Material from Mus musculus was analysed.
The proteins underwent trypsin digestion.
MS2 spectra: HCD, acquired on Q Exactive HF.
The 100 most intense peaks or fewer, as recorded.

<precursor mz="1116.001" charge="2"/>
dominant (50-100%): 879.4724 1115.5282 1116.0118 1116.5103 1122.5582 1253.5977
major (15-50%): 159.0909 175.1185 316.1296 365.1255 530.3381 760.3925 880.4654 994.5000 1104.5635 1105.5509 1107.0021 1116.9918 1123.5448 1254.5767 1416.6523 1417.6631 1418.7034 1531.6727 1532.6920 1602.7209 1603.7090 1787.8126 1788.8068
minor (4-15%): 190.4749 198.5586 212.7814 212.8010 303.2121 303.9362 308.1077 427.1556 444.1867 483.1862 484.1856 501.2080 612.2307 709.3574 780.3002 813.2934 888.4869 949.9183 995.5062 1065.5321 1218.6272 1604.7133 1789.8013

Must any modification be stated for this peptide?
No, none to report.

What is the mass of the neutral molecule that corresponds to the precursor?
2229.987 Da, calculated as (m/z − 1.00728) × 2.

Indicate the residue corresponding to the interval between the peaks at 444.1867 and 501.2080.
The gap amounts to 57.0213; the matching residue is glycine (G) at residue mass 57.0215.

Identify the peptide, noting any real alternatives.
1) WEQGQADYMGADSFDNIKR, probability 90%

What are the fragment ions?
- Imm-W, 159.0909
- y1, 175.1185
- y2, 303.2121
- b2, 316.1296
- b3-NH3, 427.1556
- b3, 444.1867
- b4, 501.2080
- y4, 530.3381
- b5-NH3, 612.2307
- y7, 879.4724
- y17-NH3 2+, 949.9183
- y8, 994.5000
- y8 isotope, 995.5062
- y9, 1065.5321
- y10-H2O, 1104.5635
- precursor-H2O 2+, 1107.0021
- y10, 1122.5582
- y11, 1253.5977
- y12, 1416.6523
- y12 isotope, 1417.6631
- y13, 1531.6727
- y14, 1602.7209
- y16, 1787.8126
- y16 isotope, 1788.8068
- y16 2nd isotope, 1789.8013